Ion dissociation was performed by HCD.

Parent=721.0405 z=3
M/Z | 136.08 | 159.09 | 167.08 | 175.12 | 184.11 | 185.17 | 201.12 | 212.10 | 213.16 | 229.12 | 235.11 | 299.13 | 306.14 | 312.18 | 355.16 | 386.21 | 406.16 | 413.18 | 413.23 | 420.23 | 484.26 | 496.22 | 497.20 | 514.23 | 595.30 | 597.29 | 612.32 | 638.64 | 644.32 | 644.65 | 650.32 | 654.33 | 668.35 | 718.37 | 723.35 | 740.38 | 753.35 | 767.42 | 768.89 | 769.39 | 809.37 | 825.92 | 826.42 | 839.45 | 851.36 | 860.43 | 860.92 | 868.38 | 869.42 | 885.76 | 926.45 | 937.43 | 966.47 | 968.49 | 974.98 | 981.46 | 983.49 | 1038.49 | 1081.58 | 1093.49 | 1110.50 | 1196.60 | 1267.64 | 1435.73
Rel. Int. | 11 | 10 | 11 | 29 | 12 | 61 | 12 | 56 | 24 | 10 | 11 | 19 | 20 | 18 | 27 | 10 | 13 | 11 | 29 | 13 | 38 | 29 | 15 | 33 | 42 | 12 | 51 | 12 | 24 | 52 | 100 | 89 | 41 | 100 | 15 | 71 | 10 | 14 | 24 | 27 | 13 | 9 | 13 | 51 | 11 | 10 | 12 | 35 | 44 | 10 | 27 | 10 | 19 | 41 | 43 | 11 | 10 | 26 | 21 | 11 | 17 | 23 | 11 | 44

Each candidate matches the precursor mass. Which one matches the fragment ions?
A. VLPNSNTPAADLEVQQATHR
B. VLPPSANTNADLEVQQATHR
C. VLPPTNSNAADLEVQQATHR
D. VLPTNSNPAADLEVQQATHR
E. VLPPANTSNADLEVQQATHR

(A)
Count of matched b and y ions: 20 for A, 15 for B, 15 for C, 17 for D and 15 for E.

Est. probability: 99%
Ions assigned: 175.12 is y1, 184.11 is PN-28 internal, 185.17 is a2, 201.12 is DL-28 internal, 212.10 is PN internal, 213.16 is b2, 229.12 is DL internal, 299.13 is PNS internal, 312.18 is y2, 355.16 is PAAD internal, 413.18 is PNSN internal, 413.23 is y3, 420.23 is y7^2, 484.26 is y4, 514.23 is PNSNT internal, 595.30 is y5-17, 597.29 is PAADLE internal, 612.32 is y5, 650.32 is y18^3, 718.37 is y13^2, 723.35 is y6-17, 740.38 is y6, 768.89 is y14^2, 769.39 is y14^2+i, 825.92 is y15^2, 826.42 is y15^2+i, 839.45 is y7, 860.43 is y16-18^2, 860.92 is y16-17^2, 869.42 is y16^2, 926.45 is y17^2, 968.49 is y8, 974.98 is y18^2, 1081.58 is y9, 1196.60 is y10, 1267.64 is y11, 1435.73 is y13